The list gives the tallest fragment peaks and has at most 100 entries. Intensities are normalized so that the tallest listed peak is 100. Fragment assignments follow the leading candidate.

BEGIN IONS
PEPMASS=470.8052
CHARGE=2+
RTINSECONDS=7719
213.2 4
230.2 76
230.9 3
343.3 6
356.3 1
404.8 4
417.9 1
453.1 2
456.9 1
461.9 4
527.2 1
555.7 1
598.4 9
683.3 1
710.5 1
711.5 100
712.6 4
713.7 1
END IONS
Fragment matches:
m/z 230.2: y2 +PN
m/z 711.5: b5
m/z 213.2: y2-NH3
m/z 598.4: y6 or b4
m/z 461.9: prec-H2O^2
m/z 712.6: b5 13C
Ranking:
  [+229.1629]-LLAALPN | 0.50
  [+229.1629]-ILAAIPN | 0.50

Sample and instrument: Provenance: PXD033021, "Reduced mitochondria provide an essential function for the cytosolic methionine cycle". The sample derives from Paratrimastix pyriformis. The sample: material: cells; tmt channels: differential centrifugation subcellular fractions (LOPIT). Peptides were produced with trypsin as the protease. The measurements used Orbitrap Fusion as the mass spectrometer and CID for fragmentation. Expect fragment mass errors of up to 0.5 m/z.